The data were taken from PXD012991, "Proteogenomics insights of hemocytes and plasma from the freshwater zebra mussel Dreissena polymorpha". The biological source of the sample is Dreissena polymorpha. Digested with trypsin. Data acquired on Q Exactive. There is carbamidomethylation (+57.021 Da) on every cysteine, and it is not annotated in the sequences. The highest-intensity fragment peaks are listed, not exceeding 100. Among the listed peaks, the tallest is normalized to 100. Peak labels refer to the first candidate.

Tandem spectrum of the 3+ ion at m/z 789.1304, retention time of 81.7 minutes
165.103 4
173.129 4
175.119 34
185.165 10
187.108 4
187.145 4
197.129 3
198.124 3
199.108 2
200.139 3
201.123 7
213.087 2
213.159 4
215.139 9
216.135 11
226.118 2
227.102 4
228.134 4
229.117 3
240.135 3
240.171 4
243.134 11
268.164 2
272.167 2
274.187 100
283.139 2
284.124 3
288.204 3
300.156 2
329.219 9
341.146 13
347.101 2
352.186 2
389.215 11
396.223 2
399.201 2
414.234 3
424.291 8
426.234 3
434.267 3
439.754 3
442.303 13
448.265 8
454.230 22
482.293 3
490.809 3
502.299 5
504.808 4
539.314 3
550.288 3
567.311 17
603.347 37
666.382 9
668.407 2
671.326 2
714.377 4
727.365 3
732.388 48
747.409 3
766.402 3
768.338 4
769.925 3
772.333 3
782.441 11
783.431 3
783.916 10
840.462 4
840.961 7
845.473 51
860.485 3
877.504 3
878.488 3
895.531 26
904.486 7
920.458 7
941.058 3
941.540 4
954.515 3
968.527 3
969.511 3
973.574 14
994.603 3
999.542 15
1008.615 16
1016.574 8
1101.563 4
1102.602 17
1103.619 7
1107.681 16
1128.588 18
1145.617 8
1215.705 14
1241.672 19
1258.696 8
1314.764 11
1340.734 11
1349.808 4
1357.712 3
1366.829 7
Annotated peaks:
* 173.129 = a(2)
* 175.119 = y(1)
* 185.165 = internal IV-CO
* 187.145 = internal TL-CO
* 197.129 = internal TL-H2O
* 198.124 = internal SK-H2O
* 199.108 = internal PE-CO
* 200.139 = internal NL-CO
* 201.123 = b(2)
* 213.159 = internal IV
* 215.139 = internal TL
* 216.135 = internal SK
* 227.102 = internal PE
* 228.134 = internal NL
* 229.117 = internal LD
* 243.134 = internal LE
* 274.187 = y(2)
* 329.219 = b(3)
* 341.146 = internal PEN
* 389.215 = y(3)
* 414.234 = y(7)-H2O²⁺
* 424.291 = b(4)-H2O
* 439.754 = b(8)-NH3²⁺
* 442.303 = b(4)
* 448.265 = b(8)²⁺
* 454.230 = internal LPEN
* 502.299 = y(4)
* 504.808 = b(9)²⁺
* 567.311 = internal PENLI
* 603.347 = y(5)
* 666.382 = internal PENLIV
* 714.377 = y(6)-H2O
* 732.388 = y(6)
* 782.441 = b(7)
* 845.473 = y(7)
* 895.531 = b(8)
* 999.542 = y(8)-NH3
* 1008.615 = b(9)
* 1016.574 = y(8)
* 1107.681 = b(10)
* 1128.588 = y(9)-NH3
* 1145.617 = y(9)
* 1241.672 = y(10)-NH3
* 1258.696 = y(10)
* 1340.734 = y(11)-NH3
* 1349.808 = b(12)
Candidate sequences:
1. ISKLPENLIVLEK[Carbamyl]LETLDVR (90%)
Elemental formula: C106H185N27O33
Cleavages seen: 16 of 19
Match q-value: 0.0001
Residues whose order the peaks leave open: I1-S2, P5-N7